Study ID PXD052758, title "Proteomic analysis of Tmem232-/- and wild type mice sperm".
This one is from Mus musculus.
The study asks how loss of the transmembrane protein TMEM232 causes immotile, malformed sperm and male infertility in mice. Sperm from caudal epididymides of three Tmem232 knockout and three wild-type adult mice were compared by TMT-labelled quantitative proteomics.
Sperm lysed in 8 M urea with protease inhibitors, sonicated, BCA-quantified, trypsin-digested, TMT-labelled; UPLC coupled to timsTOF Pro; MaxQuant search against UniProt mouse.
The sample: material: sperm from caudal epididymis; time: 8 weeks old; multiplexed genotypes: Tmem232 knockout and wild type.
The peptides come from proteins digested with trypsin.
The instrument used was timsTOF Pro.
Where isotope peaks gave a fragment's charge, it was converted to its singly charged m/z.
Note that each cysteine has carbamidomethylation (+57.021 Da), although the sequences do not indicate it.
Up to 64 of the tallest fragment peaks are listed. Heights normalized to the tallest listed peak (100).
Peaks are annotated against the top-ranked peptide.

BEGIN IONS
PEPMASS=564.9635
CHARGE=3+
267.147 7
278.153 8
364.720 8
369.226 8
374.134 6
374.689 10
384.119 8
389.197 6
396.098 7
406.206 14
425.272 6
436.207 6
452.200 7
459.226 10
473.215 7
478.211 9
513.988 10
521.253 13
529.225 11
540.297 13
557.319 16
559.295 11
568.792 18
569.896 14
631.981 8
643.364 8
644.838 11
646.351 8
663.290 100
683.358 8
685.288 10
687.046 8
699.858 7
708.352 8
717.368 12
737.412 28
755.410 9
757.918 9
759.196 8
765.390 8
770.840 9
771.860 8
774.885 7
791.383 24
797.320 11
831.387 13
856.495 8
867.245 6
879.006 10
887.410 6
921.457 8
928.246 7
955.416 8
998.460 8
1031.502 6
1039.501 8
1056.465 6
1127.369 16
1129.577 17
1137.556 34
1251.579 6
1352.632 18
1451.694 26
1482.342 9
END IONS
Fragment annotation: 278.15 y2 | 406.21 y3 | 425.27 b4-NH3 | 540.30 b5-NH3 | 557.32 b5 | 559.30 precursor-NH3+++ | 568.79 y9++ | 663.29 y5 | 699.86 b12-NH3++ | 737.41 b7-H2O | 765.39 b13-NH3++ | 791.38 y6 | 1039.50 y8 | 1251.58 y10 | 1352.63 y11 | 1451.69 y12
Top candidate: KLVTDPTFKPCQMK
Estimated confidence: 99%
Modified residues: only the fixed ones
Theoretical neutral mass: 1691.8739 Da
Precursor error: -3.1 ppm
Cleavages seen: 9 of 13
Organism: Mus musculus
Residues whose order the peaks leave open: K1-L2, T7-F8, P10-C11, M13-K14